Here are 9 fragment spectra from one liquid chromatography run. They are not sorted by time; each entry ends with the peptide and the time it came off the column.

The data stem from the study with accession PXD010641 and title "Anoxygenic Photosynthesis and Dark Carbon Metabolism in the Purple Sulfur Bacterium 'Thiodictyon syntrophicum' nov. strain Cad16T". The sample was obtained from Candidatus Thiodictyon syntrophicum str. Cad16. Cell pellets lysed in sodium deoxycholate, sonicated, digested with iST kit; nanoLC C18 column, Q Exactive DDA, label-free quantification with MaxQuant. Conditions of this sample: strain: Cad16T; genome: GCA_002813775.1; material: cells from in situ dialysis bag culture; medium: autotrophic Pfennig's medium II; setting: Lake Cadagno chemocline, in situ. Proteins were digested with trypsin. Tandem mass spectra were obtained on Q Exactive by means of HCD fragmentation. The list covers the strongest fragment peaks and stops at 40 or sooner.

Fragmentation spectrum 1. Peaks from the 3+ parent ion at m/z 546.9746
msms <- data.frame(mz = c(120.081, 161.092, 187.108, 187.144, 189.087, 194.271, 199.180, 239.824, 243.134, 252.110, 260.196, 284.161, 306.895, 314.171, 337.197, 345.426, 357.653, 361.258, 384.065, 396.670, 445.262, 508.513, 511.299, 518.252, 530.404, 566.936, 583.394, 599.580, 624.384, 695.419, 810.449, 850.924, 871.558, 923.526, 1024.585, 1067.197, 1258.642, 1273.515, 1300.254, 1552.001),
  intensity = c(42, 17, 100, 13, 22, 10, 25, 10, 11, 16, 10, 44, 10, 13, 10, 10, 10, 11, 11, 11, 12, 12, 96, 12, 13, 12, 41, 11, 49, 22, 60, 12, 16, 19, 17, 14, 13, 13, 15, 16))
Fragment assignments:
mz,ion
260.20,y2 +LK
511.30,y5 +GGH
624.38,y6 +L
695.42,y7 +A
810.45,y8 +D
923.53,y9 +I
1024.59,y10 +T
189.09,b2 +TS
284.16,b3-H2O
161.09,a2
243.13,internal LE
252.11,internal GGH
314.17,internal LEA
Plausible peptides:
* TSLLEATIDALGGHLK (high, 99%)
Recorded at 92.0 min

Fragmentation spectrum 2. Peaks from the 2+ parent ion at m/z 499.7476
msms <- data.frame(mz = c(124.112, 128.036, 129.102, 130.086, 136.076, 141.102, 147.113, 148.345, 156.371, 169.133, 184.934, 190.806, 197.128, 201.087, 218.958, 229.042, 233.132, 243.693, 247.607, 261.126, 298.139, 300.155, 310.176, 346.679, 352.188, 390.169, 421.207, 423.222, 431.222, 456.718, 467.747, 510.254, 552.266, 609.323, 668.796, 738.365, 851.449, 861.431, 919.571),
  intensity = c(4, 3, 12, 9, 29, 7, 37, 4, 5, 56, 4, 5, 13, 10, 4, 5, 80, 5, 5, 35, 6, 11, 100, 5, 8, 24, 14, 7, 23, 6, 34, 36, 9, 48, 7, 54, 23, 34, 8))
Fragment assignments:
mz,ion
147.11,y1 +K
310.18,y2 +Y
510.25,y4 +AE
609.32,y5 +V
738.37,y6 +E
851.45,y7 +L
261.13,b2 +M[Oxidation]L
390.17,b3 +E
129.10,y1-H2O
130.09,y1-NH3
421.21,y3-H2O
197.13,b2-CH4SO
233.13,a2
467.75,prec-CH4SO++
201.09,internal AE
300.16,internal EVA
136.08,immonium Y
Plausible peptides:
* M[Oxidation]LEVAEYK (high, 99%)
Recorded at 31.5 min

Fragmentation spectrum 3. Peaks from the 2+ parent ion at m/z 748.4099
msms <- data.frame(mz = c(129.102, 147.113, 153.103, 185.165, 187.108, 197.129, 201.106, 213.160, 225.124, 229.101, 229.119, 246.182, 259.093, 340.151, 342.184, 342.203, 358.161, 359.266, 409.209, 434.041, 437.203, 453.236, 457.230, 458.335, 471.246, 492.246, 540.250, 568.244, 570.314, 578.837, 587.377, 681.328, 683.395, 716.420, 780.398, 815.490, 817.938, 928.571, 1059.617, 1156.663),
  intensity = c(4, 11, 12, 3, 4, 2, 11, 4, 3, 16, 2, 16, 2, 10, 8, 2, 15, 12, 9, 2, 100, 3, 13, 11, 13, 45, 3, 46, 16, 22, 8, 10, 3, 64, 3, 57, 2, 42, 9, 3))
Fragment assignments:
mz,ion
147.11,y1 +K
246.18,y2 +V
359.27,y3 +I
458.34,y4 +V
587.38,y5 +E
716.42,y6 +E
815.49,y7 +V
928.57,y8 +L
1059.62,y9 +M
1156.66,y10 +P
578.84,y10++
225.12,b2 +[Gln->pyro-Glu]-QL
340.15,b3 +D
437.20,b4 +P
568.24,b5 +M
681.33,b6 +L
780.40,b7 +V
129.10,y1-H2O
197.13,a2
409.21,a4
540.25,a5
185.17,internal LV-CO
201.11,internal PM-CO
213.16,internal LV
229.10,internal PM
229.12,internal LD
259.09,internal EE
342.18,internal PML
342.20,internal LVE
358.16,internal VEE
457.23,internal VEEV
471.25,internal LVEE
Plausible peptides:
* [Gln->pyro-Glu]-QLDPMLVEEVIVK (high, 99%)
Recorded at 99.0 min

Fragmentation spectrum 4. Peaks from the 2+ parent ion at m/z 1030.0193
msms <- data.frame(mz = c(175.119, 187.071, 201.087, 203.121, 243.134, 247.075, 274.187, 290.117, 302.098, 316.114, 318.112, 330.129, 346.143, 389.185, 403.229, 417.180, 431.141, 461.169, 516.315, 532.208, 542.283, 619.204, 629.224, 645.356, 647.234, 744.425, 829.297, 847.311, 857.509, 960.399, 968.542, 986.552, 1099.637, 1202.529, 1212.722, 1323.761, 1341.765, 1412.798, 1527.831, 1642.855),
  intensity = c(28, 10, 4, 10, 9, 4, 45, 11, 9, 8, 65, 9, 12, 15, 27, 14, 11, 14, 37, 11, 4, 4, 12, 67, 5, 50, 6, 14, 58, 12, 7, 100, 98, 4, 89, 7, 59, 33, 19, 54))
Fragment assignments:
mz,ion
175.12,y1 +R
274.19,y2 +V
403.23,y3 +E
516.32,y4 +L
645.36,y5 +E
744.43,y6 +V
857.51,y7 +L
986.55,y8 +E
1099.64,y9 +L
1212.72,y10 +L
1341.77,y11 +E
1412.80,y12 +A
1527.83,y13 +D
1642.86,y14 +D
187.07,b2 +AD
318.11,b3 +M
417.18,b4 +V
532.21,b5 +D
647.23,b6 +D
847.31,b8 +AE
960.40,b9 +L
1202.53,b11 +LE
968.54,y8-H2O
1323.76,y11-H2O
629.22,b6-H2O
829.30,b8-H2O
290.12,a3
389.19,a4
201.09,internal AE
243.13,internal EL
247.08,internal DM
302.10,internal DDA
316.11,internal DAE
330.13,internal VDD
346.14,internal DMV
431.14,internal DDAE
461.17,internal DMVD
Plausible peptides:
* ADMVDDAELLELVELEVR (high, 99%)
Recorded at 98.3 min

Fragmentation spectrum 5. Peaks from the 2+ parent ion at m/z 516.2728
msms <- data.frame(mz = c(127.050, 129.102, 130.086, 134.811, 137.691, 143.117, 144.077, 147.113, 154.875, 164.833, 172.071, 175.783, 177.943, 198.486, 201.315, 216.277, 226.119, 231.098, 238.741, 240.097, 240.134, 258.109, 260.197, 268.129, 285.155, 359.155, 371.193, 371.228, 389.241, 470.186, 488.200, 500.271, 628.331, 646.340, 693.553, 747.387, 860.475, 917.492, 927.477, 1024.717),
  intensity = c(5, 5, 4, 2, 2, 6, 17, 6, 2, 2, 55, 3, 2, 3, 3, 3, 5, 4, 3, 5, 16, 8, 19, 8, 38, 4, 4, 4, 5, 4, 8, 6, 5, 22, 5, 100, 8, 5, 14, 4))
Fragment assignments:
mz,ion
147.11,y1 +K
260.20,y2 +L
389.24,y3 +E
646.34,y5 +EQ
747.39,y6 +T
860.48,y7 +I
917.49,y8 +G
172.07,b2 +NG
285.16,b3 +I
129.10,y1-H2O
130.09,y1-NH3
371.23,y3-H2O
500.27,y4-NH3
628.33,y5-H2O
268.13,b3-NH3
144.08,a2
231.10,internal TE
240.10,internal EQ-H2O
258.11,internal EQ
359.16,internal TEQ
371.19,internal QEL
488.20,internal TEQE
Plausible peptides:
* NGITEQELK (high, 99%)
Recorded at 24.3 min

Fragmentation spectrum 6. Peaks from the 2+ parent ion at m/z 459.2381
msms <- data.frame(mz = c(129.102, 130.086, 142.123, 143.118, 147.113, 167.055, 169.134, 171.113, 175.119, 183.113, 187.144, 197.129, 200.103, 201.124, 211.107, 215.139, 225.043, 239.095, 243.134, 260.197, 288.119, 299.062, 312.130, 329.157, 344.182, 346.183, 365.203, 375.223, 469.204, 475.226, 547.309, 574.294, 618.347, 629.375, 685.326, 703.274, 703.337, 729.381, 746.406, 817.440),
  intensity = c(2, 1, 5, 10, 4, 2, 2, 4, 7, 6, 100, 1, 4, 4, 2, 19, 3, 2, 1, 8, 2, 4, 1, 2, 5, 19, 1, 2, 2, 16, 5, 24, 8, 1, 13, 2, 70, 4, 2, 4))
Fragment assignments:
mz,ion
175.12,y1 +R
346.18,y3 +GN
475.23,y4 +E
574.29,y5 +V
703.34,y6 +E
215.14,b2 +TI
344.18,b3 +E
329.16,y3-NH3
685.33,y6-H2O
197.13,b2-H2O
187.14,a2
243.13,internal IE
Plausible peptides:
* TIEVEGNR (high, 99%)
Probable co-eluting peptide: VAQATADLK (2+), giving y1 147.11, b2 171.11, y2 260.20, y3 375.22, y5 547.31, y6 618.35, y7 746.41, y8 817.44
Recorded at 15.3 min

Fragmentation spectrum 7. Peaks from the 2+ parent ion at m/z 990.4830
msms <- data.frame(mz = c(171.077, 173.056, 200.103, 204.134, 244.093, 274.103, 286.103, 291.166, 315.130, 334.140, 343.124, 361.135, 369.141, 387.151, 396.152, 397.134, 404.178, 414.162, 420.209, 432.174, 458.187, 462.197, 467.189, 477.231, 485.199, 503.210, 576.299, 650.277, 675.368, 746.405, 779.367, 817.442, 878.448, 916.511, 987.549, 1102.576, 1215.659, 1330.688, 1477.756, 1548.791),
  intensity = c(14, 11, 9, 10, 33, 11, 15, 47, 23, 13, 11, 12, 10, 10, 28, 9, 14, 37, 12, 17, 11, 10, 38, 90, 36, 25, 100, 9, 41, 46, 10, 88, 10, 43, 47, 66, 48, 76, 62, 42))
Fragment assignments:
mz,ion
204.13,y2 +GK
291.17,y3 +S
420.21,y4 +E
477.23,y5 +G
576.30,y6 +V
675.37,y7 +V
746.41,y8 +A
817.44,y9 +A
916.51,y10 +V
987.55,y11 +A
1102.58,y12 +D
1215.66,y13 +L
1330.69,y14 +D
1477.76,y15 +F
1548.79,y16 +A
361.14,b4
432.17,b5 +A
503.21,b6 +A
650.28,b7 +F
171.08,b2-H2O
286.10,b3-H2O
343.12,b4-H2O
414.16,b5-H2O
485.20,b6-H2O
404.18,a5
173.06,internal DG
200.10,internal GAA
244.09,internal DGA
274.10,internal TDG
315.13,internal DGAA
334.14,internal AFD
Plausible peptides:
* STDGAAFDLDAVAAVVGESGK (high, 99%)
Recorded at 91.8 min

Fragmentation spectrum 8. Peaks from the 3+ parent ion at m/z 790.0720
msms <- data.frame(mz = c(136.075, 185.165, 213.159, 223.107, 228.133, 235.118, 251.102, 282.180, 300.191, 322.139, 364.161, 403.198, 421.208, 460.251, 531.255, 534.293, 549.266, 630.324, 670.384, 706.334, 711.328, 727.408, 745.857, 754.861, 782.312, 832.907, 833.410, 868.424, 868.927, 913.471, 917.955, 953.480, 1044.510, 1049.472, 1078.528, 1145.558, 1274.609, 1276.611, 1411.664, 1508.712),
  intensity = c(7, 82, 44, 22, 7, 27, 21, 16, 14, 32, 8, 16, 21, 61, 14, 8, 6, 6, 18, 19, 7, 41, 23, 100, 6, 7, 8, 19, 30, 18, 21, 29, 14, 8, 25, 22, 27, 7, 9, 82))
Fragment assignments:
mz,ion
460.25,y4
670.38,y6 +PI
727.41,y7 +G
913.47,y9 +GE
1044.51,y10 +M
1145.56,y11 +T
1274.61,y12 +E
1411.66,y13 +H
706.33,y13++
1508.71,y14 +P
754.86,y14++
832.91,y16++ +GV
868.42,y17++ +A
917.96,y18++ +V
953.48,y19++ +A
1078.53,y21++ +SY
213.16,b2 +LV
300.19,b3 +S
534.29,b5 +YA
745.86,y14-H2O++
282.18,b3-H2O
185.17,a2
223.11,internal SY-CO
228.13,internal VAG
235.12,internal PH
251.10,internal SY
322.14,internal SYA
364.16,internal PHE
421.21,internal VSYA
136.08,immonium Y
833.41,y16++ isotope
868.93,y17++ isotope
Plausible peptides:
* LVSYAVAGVPHETMGEGPIPSTR (high, 99%)
Recorded at 60.9 min

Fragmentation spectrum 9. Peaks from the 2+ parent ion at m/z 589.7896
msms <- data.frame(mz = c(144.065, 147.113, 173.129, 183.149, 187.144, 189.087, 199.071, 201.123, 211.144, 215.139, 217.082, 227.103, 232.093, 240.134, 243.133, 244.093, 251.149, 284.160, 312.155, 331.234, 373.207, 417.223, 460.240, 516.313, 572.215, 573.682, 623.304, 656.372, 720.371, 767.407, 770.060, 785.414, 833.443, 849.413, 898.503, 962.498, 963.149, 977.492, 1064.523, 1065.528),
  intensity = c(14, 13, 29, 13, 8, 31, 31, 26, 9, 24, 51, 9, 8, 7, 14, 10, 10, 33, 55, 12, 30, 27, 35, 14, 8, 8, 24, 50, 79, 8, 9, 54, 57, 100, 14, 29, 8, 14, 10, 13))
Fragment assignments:
mz,ion
147.11,y1 +K
331.23,y3 +AL
516.31,y5 +AN
720.37,y7 +GM[Oxidation]
849.41,y8 +E
962.50,y9 +I
217.08,b2 +DT
656.37,y7-CH4SO
785.41,y8-CH4SO
898.50,y9-CH4SO
199.07,b2-H2O
312.16,b3-H2O
189.09,a2
187.14,internal TI-CO
215.14,internal TI
243.13,internal IE
Plausible peptides:
* DTIEGM[Oxidation]ANALK (high, 99%)
Recorded at 35.3 min